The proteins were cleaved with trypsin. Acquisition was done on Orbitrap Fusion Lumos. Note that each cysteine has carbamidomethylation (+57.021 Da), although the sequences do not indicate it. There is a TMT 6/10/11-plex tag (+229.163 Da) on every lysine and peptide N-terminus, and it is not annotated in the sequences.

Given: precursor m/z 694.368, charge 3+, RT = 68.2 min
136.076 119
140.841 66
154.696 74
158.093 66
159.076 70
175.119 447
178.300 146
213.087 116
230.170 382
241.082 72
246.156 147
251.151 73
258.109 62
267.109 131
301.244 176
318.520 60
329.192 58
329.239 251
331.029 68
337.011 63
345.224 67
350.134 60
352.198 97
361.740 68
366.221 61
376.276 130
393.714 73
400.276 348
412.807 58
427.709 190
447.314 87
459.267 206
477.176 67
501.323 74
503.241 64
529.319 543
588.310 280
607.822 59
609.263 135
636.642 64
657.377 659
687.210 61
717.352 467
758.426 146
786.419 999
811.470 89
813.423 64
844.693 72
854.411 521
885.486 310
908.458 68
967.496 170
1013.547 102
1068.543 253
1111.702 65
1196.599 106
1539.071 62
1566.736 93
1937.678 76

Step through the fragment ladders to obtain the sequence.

With m/z 694.368 and charge 3+, the precursor has a neutral mass of 2080.082 Da.

y series, read from the C-terminus, starting from water plus a proton (19.018):
y1 175.119: +156.101 = R
y2 246.156: +71.037 = A
y3 345.224: +99.068 = V
y4 459.267: +114.043 = N
y5 588.310: +129.043 = E
y6 717.352: +129.042 = E
y7 854.411: +137.059 = H
y8 967.496: +113.085 = L/I
y9 1068.543: +101.047 = T
y10 1196.599: +128.056 = Q
Delta (MH+ - last y): 884.49 = a stretch of undetermined residues

With a proton (1.007) as the starting point, the b ladder from the N-terminus reads:
b1 329.239: +328.232 = V with the terminal +229.16
b2 400.276: +71.037 = A
b3 529.319: +129.043 = E
b4 657.377: +128.058 = Q
b5 786.419: +129.042 = E
b6 885.486: +99.067 = V
b7 1013.547: +128.061 = Q

The match is VAEQEVQTIHEENVAR (calculated mass 2080.075 Da). The masses do not tell L from I, so that choice is not read from the ladders.

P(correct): 99%
Matched peaks: 158.093 [y1-NH3] | 175.119 [y1] | 230.170 [whole tag] | 246.156 [y2] | 251.151 [internal IH] | 258.109 [internal EQ] | 267.109 [internal HE] | 301.244 [a1] | 329.239 [b1] | 345.224 [y3] | 352.198 [internal TIH] | 400.276 [b2] | 427.709 [y7++] | 459.267 [y4] | 501.323 [a3] | 529.319 [b3] | 588.310 [y5] | 657.377 [b4] | 717.352 [y6] | 758.426 [a5] | 786.419 [b5] | 854.411 [y7] | 885.486 [b6] | 967.496 [y8] | 1013.547 [b7] | 1068.543 [y9] | 1196.599 [y10]